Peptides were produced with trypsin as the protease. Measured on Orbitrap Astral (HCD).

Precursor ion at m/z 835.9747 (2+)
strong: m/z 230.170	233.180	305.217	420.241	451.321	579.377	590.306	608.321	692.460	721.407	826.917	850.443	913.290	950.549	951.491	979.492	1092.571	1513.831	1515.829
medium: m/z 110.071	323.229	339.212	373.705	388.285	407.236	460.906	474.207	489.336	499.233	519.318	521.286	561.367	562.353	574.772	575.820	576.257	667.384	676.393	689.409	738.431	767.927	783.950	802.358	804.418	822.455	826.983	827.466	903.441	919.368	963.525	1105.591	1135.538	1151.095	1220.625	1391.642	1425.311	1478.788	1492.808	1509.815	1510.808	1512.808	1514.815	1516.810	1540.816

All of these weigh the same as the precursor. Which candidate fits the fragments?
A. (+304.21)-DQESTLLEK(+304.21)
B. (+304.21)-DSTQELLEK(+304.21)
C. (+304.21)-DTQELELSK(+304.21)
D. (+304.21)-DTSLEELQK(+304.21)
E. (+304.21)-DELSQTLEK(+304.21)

D
The matched b and y ions number 3 for A, 4 for B, 4 for C, 12 for D and 3 for E.

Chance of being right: 99%
Annotation: 451.321 y1, 579.377 y2, 692.460 y3, 950.549 y5, 420.241 b1, 521.286 b2, 608.321 b3, 721.407 b4, 850.443 b5, 979.492 b6, 1092.571 b7, 1220.625 b8, 561.367 y2-H2O, 562.353 y2-NH3, 590.306 b3-H2O, 822.455 a5, 951.491 a6, 826.983 precursor-H2O^2, 827.466 precursor-NH3^2